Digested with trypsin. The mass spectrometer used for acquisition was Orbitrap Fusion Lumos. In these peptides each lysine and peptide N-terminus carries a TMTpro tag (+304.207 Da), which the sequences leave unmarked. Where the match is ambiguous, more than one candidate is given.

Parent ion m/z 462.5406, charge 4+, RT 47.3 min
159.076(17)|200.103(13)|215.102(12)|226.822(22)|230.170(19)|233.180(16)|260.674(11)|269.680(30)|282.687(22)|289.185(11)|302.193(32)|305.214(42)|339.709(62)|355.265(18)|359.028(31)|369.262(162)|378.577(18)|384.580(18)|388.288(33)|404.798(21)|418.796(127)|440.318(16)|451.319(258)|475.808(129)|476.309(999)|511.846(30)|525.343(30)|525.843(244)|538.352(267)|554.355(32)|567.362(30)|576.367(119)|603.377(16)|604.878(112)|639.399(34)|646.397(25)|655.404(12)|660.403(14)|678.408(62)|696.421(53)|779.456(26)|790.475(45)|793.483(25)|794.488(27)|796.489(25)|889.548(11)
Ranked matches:
1. KVDVTGTSK, 99%
Mods: only the fixed ones; Molecular formula: C63[13C]21H146N14[15N]6O24; Monoisotopic mass: 1846.1345 Da; Precursor error: -0.7 ppm; Explained intensity: 80%; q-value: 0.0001
Marked peaks: int. TG = 159.076, int. VD = 215.102, y2-18(2+) = 260.674, y2(2+) = 269.680, whole tag = 305.214, y4-18(2+) = 339.709, b1(2+) = 369.262, b2(2+) = 418.796, y1 = 451.319, b3(2+) = 476.309, b4(2+) = 525.843, y2 = 538.352, b5-18(2+) = 567.362, b5(2+) = 576.367, b6(2+) = 604.878, y3 = 639.399, b7-18(2+) = 646.397, b7(2+) = 655.404, y4-18 = 678.408, y4 = 696.421, y5-18 = 779.456